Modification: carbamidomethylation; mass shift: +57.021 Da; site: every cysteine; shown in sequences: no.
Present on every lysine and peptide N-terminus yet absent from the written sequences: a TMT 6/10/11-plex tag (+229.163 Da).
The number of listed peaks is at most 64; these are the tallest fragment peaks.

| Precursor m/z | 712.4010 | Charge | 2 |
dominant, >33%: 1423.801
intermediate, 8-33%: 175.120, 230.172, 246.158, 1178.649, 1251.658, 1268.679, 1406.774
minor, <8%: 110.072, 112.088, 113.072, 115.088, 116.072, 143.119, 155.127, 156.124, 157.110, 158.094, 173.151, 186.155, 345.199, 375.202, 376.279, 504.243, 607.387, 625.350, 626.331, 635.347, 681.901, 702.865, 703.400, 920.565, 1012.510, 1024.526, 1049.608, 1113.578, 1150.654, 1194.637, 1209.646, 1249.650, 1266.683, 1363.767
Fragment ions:
- y1 +R, 175.120
- y2 +A, 246.158
- y3 +E, 375.202
- y4 +E, 504.243
- b4, 920.565
- b5 +E, 1049.608
- b6 +E, 1178.649
- b7(2+) +A, 625.350
- y1-18, 157.110
- y1-17, 158.094
- a6, 1150.654
- precursor-18(2+), 703.400
- precursor, 1423.801
- Imm-R-17, 112.088
- cleaved tag, 230.172
Peptide call: GFKEEEAR (prob. 98%)
Molecular formula: C57[13C]8H104N14[15N]2O19
Monoisotopic mass: 1422.7873 Da
Mass error: +0.1 ppm
Bonds covered: 4 of 7
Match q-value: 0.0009
Protein match: Serine hydroxymethyltransferase (glyA, Q0K7W0)
Organism: Cupriavidus necator
Neutral mass: 1422.787 Da

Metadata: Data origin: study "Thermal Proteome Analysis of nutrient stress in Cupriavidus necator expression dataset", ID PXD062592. Sampled organism(s): Cupriavidus necator H16. Conditions of this sample: strain: H16; material: cells. The digest was prepared with trypsin. Acquired on Q Exactive. Fragment peaks have been charge-reduced to 1+ wherever their charge could be determined.